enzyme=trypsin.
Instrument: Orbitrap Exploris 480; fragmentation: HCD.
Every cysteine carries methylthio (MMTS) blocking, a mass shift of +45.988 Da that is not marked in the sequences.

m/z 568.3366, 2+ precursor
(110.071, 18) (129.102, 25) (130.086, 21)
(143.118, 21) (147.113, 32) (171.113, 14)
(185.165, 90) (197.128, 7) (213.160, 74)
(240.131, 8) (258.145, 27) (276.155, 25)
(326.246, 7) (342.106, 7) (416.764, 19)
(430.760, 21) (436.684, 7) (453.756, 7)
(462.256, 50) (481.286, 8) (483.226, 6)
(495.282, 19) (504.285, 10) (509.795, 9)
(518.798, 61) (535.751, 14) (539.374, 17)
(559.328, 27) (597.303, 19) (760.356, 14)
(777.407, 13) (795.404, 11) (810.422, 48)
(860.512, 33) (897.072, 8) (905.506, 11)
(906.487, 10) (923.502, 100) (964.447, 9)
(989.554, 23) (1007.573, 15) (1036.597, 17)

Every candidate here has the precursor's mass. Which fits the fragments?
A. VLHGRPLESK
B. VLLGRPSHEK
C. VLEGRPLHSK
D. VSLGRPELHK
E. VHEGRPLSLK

VLLGRPSHEK, option B. Matched b and y ion counts: 8 for A, 15 for B, 8 for C, 5 for D and 5 for E.

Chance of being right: 0.99
Assignments: {"y8": 923.502, "a2": 185.165, "b2": 213.160, "y9++": 518.798, "y8++": 462.256, "y7": 810.422, "b8": 860.512, "y1": 147.113, "y2-H2O": 258.145, "parent-H2O++": 559.328, "y2": 276.155, "y1-H2O": 129.102, "b9": 989.554, "y1-NH3": 130.086, "b8++": 430.760, "internal LG-CO": 143.118, "y5": 597.303, "b9++": 495.282, "immonium H": 110.071, "y9": 1036.597, "b5": 539.374, "internal LG": 171.113, "y8-H2O": 905.506, "y8-NH3": 906.487, "y9-H2O++": 509.795, "b3": 326.246, "y4-NH3": 483.226}